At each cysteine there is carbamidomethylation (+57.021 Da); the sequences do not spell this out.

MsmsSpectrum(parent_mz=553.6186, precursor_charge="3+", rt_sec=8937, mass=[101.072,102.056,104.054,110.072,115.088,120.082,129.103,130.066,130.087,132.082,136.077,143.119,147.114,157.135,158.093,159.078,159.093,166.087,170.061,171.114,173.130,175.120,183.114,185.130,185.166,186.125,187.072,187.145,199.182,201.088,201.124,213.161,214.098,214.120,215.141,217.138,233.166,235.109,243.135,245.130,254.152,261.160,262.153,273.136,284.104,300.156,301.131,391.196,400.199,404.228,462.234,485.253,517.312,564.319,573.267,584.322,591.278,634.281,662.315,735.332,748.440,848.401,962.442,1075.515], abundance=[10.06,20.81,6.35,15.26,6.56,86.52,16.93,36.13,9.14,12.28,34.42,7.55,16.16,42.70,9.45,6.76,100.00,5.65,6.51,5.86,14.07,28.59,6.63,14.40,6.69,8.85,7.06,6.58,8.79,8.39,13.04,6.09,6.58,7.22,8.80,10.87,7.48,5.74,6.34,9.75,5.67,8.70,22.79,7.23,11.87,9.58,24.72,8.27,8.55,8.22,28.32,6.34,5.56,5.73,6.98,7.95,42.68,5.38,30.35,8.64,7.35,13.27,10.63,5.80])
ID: AIWNVINWAEAESR (0.99)
Formula: C75H111N21O22; Intensity explained: 43%; Bonds covered: 11 of 13; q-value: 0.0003; Protein: Superoxide dismutase (SOD3, A0A1D8PQH5); Location: 190-203; Species: Candida albicans; Observed mass: 1657.834 Da; Stretches of unproven order: A1-I2, W3-N4
Annotated peaks: 102.056 Imm-E; 157.135 a2; 158.093 y1-NH3; 159.093 Imm-W; 175.120 y1; 185.130 b2; 262.153 y2; 391.196 y3; 400.199 int(WNV); 462.234 y4; 485.253 b4; 573.267 y5-H2O; 584.322 b5; 591.278 y5; 662.315 y6; 848.401 y7; 962.442 y8; 1075.515 y9

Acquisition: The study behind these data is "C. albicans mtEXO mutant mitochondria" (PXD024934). Biological source: Candida albicans. Sample details: material: isolated mitochondria; extract: FASP trypsin digest. The peptides result from digestion with trypsin. Fragmentation by HCD; spectra measured on LTQ Orbitrap Elite.